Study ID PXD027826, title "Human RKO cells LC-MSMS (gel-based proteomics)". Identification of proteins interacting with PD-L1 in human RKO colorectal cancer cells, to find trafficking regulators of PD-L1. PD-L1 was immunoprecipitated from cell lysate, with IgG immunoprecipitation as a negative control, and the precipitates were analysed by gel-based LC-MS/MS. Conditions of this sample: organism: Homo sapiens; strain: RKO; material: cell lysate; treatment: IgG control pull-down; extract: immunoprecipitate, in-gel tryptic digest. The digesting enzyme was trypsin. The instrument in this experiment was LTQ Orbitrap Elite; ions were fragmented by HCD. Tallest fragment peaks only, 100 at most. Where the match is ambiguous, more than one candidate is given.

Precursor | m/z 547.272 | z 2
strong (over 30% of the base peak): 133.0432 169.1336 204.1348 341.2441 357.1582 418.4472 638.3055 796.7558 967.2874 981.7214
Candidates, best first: {"C(+57.02)PVVYDGVGK": "fairly confident"}
Chemical formula: C48H76N12O15S
Neutral mass: 1092.529 Da
Identified fragments:
133.0432 → a1+
204.1348 → y2+
357.1582 → b3+
638.3055 → y6+